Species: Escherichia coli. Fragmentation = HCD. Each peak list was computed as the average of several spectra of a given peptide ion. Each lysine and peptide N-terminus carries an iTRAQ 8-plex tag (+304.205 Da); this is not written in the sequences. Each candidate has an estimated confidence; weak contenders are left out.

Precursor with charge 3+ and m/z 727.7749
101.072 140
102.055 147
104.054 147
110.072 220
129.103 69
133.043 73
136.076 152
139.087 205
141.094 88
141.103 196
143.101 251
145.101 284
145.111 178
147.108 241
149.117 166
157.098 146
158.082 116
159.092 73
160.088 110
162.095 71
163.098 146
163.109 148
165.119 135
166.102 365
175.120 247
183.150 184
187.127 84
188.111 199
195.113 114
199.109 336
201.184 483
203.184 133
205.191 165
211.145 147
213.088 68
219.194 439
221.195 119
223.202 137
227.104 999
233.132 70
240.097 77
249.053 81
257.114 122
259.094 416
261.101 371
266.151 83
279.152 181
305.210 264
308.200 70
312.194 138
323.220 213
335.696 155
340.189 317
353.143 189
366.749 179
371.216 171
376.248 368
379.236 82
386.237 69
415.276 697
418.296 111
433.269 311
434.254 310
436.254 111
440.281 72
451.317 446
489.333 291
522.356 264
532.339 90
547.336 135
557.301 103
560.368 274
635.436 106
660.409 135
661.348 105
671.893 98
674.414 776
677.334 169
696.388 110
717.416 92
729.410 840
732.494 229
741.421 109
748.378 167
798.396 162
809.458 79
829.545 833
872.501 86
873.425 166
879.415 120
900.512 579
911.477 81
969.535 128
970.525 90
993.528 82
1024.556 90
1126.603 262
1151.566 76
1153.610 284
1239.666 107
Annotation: {"451.317": "y1 +K", "522.356": "y2 +A", "635.436": "y3 +L", "732.494": "y4 +P", "366.749": "y4^2", "829.545": "y5 +P", "415.276": "y5^2", "376.248": "b1 +A", "489.333": "b2 +L", "560.368": "b3 +A", "674.414": "b4 +N", "900.512": "b6 +PE", "1126.603": "b8 +PE", "872.501": "a6", "308.200": "int(LPP)", "340.189": "int(PEI)", "379.236": "int(PPLA)", "102.055": "immonium E", "305.210": "whole tag"}
Assignment: ALANPEPEILPPLAK
How sure: 99%
Formula: C87[13C]14H169N23[15N]2O27
Monoisotopic mass: 2180.3030 Da
Cleavages seen: 11 of 14
Source protein: NADP-dependent malic enzyme (maeB, P76558)
Position in protein: 285-299
Organism: Escherichia coli
Residues the ladder does not order: P5-E6, P7-E8